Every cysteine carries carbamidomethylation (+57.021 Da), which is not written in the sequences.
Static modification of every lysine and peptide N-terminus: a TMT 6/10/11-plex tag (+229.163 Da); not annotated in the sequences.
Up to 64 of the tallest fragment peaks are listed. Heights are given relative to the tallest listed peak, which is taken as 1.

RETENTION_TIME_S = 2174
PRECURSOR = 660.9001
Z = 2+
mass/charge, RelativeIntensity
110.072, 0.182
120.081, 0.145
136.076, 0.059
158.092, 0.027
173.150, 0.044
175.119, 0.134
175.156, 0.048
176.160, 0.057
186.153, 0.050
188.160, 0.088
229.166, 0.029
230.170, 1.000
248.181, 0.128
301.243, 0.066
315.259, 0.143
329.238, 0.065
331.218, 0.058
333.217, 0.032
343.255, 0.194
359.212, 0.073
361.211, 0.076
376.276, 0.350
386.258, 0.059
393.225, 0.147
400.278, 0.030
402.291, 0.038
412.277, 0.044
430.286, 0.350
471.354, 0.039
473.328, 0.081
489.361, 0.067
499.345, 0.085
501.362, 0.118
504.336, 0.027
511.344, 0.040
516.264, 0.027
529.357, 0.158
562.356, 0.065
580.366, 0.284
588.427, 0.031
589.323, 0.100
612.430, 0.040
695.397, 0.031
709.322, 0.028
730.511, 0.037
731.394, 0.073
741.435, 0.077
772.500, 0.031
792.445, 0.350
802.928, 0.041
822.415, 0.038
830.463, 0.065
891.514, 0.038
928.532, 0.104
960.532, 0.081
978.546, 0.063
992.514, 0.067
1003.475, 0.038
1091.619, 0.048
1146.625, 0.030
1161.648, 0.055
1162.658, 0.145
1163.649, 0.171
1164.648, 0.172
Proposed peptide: LSVPDGFK [99%]
Elemental formula: C56[13C]8H103N11[15N]2O16; Precursor mass error: +0.1 ppm; Share of listed intensity explained: 54%; Cleavages seen: 6 of 7; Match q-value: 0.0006; Protein: Band 3 anion transport protein (SLC4A1, P02730); Protein positions: 632-639; Organism: Homo sapiens; Precursor neutral mass: 1319.786 Da; Order taken from the database: G6-F7
Interpreted peaks: y1 = 376.276; y3 = 580.366; y4 = 695.397; y5 = 792.445; y6 = 891.514; y7 = 978.546; b1 = 343.255; b2 = 430.286; b3 = 529.357; b5 = 741.435; y3-H2O = 562.356; y7-H2O = 960.532; b2-H2O = 412.277; b3-H2O = 511.344; a1 = 315.259; a2 = 402.291; a3 = 501.362; immonium F = 120.081; whole tag = 230.170

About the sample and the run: Organism: Homo sapiens. Recorded for this sample: run type: fraction series; material: synovial tissue; mixed groups: rheumatoid arthritis pools and osteoarthritis pools; extract: high pH reversed-phase peptide fraction. Proteins were proteolysed with trypsin. Fragmentation was carried out by HCD, with Q Exactive as the instrument.